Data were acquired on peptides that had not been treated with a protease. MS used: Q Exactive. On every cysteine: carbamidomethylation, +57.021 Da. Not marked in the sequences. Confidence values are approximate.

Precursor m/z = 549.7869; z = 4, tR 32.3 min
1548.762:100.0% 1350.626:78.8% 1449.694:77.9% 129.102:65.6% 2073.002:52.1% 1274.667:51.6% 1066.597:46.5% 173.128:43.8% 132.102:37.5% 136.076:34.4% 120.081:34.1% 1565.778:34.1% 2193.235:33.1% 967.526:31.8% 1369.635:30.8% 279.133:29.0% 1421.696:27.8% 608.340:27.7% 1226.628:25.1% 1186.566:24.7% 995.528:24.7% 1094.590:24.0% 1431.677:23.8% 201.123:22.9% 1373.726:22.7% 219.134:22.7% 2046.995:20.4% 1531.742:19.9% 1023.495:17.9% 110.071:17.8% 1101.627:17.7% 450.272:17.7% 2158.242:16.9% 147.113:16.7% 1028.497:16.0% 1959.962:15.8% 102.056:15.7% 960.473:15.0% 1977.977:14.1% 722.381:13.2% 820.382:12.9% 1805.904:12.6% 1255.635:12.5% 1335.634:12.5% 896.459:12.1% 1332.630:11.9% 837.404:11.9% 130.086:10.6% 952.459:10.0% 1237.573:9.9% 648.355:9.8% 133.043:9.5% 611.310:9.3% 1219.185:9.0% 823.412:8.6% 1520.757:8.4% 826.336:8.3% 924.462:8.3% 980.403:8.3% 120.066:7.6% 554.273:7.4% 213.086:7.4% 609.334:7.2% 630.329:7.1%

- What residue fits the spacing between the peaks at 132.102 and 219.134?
  The separation is 87.032, consistent with serine (S) at residue mass 87.032.

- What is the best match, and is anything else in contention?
  EARKNSHHFENVVKETASL 99%

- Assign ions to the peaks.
  1548.762: b13, 1350.626: b11, 1449.694: b12, 132.102: y1, 120.081: imm(F), 1421.696: a12, 1431.677: b12-H2O, 201.123: y2-H2O, 219.134: y2, 2046.995: b18-H2O, 1531.742: b13-NH3, 110.071: imm(H), 1959.962: b17-H2O, 102.056: a1, 960.473: b8, 1977.977: b17, 1805.904: b15, 1332.630: b11-H2O, 648.355: y6, 823.412: b7, 554.273: b9++

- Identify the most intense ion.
  m/z 1548.762 corresponds to b13, i.e. the first 13 residues (EARKNSHHFENVV), charge 1+.